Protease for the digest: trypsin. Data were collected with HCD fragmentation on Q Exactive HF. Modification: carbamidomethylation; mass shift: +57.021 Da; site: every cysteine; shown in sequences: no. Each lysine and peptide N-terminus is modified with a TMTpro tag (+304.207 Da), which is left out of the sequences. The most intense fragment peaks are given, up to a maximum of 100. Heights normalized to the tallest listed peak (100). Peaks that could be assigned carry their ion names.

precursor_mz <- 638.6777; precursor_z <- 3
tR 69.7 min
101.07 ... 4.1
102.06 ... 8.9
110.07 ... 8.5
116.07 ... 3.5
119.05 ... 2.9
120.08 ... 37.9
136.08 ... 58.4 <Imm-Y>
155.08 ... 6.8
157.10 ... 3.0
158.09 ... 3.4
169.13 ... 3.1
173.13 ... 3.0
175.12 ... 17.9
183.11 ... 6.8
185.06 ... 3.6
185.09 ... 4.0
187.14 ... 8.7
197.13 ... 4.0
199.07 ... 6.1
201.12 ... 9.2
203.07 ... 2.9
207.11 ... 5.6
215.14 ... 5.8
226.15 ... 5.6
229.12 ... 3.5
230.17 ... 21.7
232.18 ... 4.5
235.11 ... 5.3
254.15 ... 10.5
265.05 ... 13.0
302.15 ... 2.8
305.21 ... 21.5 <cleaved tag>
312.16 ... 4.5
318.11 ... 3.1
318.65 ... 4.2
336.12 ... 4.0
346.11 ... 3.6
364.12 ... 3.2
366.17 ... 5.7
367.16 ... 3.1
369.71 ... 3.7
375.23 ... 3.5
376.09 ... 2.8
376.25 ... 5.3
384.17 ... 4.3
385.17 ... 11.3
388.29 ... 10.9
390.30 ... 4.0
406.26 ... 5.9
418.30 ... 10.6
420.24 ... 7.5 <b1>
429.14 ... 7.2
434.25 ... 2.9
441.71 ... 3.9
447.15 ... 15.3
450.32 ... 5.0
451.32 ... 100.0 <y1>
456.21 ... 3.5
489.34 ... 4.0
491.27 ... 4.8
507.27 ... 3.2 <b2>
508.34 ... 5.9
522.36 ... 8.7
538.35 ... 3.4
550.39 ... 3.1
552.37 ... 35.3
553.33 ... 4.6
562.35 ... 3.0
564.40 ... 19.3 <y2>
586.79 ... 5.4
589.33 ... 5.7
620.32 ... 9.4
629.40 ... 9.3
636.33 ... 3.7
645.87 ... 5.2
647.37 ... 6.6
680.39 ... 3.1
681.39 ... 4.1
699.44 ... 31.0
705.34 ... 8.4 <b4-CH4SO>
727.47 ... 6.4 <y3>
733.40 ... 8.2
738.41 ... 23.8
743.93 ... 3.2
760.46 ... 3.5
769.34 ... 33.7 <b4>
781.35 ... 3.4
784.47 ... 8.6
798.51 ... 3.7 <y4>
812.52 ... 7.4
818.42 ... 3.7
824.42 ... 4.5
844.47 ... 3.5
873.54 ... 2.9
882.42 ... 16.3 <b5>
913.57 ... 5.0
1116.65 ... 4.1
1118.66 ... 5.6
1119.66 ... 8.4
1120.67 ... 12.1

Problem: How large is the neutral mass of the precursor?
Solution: Evaluating 3 × (m/z − 1.00728) gives 1913.011 Da.

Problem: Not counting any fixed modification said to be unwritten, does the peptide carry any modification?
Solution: Yep: oxidation on M3.

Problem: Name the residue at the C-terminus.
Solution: Lysine, i.e. K.

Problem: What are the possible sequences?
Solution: DSM(+15.99)DLYAAYIK
Match confidence: 99%

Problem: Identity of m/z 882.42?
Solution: The signal at m/z 882.42 is annotated b5: the first 5 residues (DSMDL), charge 1+.